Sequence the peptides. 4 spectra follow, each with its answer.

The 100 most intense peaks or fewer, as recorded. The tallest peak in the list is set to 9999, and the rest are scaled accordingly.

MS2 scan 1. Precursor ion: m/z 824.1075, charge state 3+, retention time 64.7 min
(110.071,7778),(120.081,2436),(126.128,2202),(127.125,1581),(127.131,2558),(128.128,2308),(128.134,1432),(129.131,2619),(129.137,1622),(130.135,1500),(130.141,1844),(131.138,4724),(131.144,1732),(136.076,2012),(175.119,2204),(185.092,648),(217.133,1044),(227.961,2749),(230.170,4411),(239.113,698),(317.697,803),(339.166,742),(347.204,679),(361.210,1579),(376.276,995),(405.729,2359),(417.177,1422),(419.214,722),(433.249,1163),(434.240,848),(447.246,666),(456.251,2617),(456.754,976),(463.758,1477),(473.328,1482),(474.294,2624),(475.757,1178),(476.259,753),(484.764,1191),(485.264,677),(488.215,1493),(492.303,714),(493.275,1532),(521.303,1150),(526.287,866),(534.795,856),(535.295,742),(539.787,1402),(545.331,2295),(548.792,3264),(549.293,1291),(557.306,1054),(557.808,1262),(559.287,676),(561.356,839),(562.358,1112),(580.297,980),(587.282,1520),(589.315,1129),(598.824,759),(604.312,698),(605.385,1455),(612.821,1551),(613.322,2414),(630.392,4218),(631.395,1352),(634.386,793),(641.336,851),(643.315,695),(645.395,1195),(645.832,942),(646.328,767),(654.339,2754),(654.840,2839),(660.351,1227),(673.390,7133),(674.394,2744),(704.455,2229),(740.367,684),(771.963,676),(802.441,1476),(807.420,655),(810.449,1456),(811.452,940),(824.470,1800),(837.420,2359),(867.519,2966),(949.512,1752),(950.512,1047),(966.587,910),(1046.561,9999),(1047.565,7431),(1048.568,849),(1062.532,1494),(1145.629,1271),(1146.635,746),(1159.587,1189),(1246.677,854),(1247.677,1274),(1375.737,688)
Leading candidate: (tmt)-MIAQHTGQQTVPFGDAVIATR - 0.99
Fragment assignments:
m/z 175.12: y1
m/z 347.20: y3
m/z 630.39: y6
m/z 802.44: y8
m/z 949.51: y9
m/z 1046.56: y10
m/z 1145.63: y11
m/z 1246.68: y12
m/z 361.21: b1
m/z 474.29: b2
m/z 545.33: b3
m/z 673.39: b4
m/z 810.45: b5
m/z 405.73: b5^2
m/z 456.25: b6^2
m/z 484.76: b7^2
m/z 548.79: b8^2
m/z 612.82: b9^2
m/z 447.25: b6-18^2
m/z 475.76: b7-18^2
m/z 539.79: b8-18^2
m/z 604.31: b9-17^2
m/z 654.34: b10-18^2
m/z 645.40: a4
m/z 239.11: int. HT
m/z 417.18: int. PFGD
m/z 488.22: int. PFGDA
m/z 587.28: int. PFGDAV
m/z 110.07: Imm-H
m/z 120.08: Imm-F
m/z 230.17: cleaved tag
m/z 126.13: tag reporter
m/z 127.13: tag reporter
m/z 127.13: tag reporter
m/z 128.13: tag reporter
m/z 128.13: tag reporter
m/z 129.13: tag reporter
m/z 129.14: tag reporter
m/z 130.14: tag reporter
m/z 130.14: tag reporter
m/z 131.14: tag reporter
m/z 131.14: tag reporter
m/z 456.75: b6^2 13C
m/z 476.26: b7-18^2 13C
m/z 485.26: b7^2 13C
m/z 549.29: b8^2 13C
m/z 631.40: y6 13C
m/z 654.84: b10-18^2 13C
m/z 674.39: b4 13C
m/z 811.45: b5 13C
m/z 950.51: y9 13C
m/z 1047.57: y10 13C
m/z 1048.57: y10 13C2
m/z 1146.64: y11 13C
m/z 1247.68: y12 13C

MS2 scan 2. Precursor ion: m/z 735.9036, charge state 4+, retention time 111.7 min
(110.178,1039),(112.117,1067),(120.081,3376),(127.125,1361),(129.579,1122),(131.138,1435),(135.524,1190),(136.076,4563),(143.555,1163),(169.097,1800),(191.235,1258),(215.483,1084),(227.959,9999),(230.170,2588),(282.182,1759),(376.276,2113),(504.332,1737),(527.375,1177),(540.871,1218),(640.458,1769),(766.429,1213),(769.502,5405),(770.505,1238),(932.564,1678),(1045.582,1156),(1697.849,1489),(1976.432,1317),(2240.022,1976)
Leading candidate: (tmt)-LAIIEYMPALAGQLGQEFFDQK(tmt) - 0.90
Fragment assignments:
m/z 376.28: y1
m/z 504.33: y2
m/z 766.43: y4
m/z 527.38: b3
m/z 640.46: b4
m/z 769.50: b5
m/z 932.56: b6
m/z 169.10: int. PA
m/z 282.18: int. PAL
m/z 120.08: Imm-F
m/z 136.08: Imm-Y
m/z 230.17: cleaved tag
m/z 127.13: tag reporter
m/z 131.14: tag reporter
m/z 770.51: b5 13C

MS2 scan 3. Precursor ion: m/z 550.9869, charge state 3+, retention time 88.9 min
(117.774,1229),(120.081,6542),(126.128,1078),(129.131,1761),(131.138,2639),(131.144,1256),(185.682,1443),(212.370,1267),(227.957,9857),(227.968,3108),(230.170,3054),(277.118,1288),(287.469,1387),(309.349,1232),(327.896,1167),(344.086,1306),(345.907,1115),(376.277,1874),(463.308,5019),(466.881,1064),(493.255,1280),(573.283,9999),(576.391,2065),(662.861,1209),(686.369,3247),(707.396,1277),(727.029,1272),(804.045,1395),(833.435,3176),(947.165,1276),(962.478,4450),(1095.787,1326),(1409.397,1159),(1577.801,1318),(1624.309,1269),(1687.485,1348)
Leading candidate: (tmt)-NNDIFELLSK(tmt) - 0.99
Fragment assignments:
m/z 376.28: y1
m/z 463.31: y2
m/z 576.39: y3
m/z 573.28: b3
m/z 686.37: b4
m/z 833.44: b5
m/z 962.48: b6
m/z 277.12: int. FE
m/z 120.08: Imm-F
m/z 230.17: cleaved tag
m/z 126.13: tag reporter
m/z 129.13: tag reporter
m/z 131.14: tag reporter
m/z 131.14: tag reporter

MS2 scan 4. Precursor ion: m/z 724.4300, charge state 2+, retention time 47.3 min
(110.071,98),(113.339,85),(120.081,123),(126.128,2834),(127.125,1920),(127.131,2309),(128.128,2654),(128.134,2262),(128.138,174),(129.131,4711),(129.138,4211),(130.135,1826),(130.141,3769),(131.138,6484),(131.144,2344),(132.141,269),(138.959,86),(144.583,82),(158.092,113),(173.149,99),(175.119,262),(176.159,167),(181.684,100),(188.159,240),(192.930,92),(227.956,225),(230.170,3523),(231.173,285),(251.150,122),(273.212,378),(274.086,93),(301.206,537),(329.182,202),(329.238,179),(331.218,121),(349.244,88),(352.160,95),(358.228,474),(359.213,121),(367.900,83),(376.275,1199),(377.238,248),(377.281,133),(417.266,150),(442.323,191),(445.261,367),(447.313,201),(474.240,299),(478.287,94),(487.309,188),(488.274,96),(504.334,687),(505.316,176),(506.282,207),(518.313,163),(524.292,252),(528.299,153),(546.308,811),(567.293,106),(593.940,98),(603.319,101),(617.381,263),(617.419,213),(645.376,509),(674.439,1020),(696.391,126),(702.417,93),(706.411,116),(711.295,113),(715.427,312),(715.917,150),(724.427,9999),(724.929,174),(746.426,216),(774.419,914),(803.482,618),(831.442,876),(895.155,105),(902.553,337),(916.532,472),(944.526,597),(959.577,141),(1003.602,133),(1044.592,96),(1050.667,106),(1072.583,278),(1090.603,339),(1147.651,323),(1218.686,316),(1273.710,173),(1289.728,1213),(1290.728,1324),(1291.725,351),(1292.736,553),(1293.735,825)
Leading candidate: (tmt)-AGSTVEGIQK(tmt) - 0.99
Fragment assignments:
m/z 376.28: y1
m/z 504.33: y2
m/z 617.42: y3
m/z 674.44: y4
m/z 803.48: y5
m/z 902.55: y6
m/z 1003.60: y7
m/z 1147.65: y9
m/z 301.21: b1
m/z 358.23: b2
m/z 445.26: b3
m/z 546.31: b4
m/z 645.38: b5
m/z 774.42: b6
m/z 831.44: b7
m/z 944.53: b8
m/z 1072.58: b9
m/z 487.31: y2-17
m/z 528.30: b4-18
m/z 273.21: a1
m/z 417.27: a3
m/z 518.31: a4
m/z 617.38: a5
m/z 746.43: a6
m/z 916.53: a8
m/z 1044.59: a9
m/z 715.43: precursor-18^2
m/z 715.92: precursor-17^2
m/z 724.43: precursor^2
m/z 230.17: cleaved tag
m/z 126.13: tag reporter
m/z 127.13: tag reporter
m/z 127.13: tag reporter
m/z 128.13: tag reporter
m/z 128.13: tag reporter
m/z 128.14: tag reporter
m/z 129.13: tag reporter
m/z 129.14: tag reporter
m/z 130.14: tag reporter
m/z 130.14: tag reporter
m/z 131.14: tag reporter
m/z 131.14: tag reporter
m/z 132.14: tag reporter 13C
m/z 231.17: cleaved tag 13C
m/z 377.28: y1 13C
m/z 724.93: precursor^2 13C

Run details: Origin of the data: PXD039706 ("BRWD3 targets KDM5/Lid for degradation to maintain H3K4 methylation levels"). The sample originates from Drosophila melanogaster. Recorded for this sample: material: embryos; time: 18-24 h after egg laying; extract: anti-HA immunoprecipitation; mixed conditions: BRWD3-HA IP and Oregon-R control IP, 3 replicates each. Proteolysis was carried out with trypsin. Mass spectrometer Orbitrap Fusion, fragmentation HCD.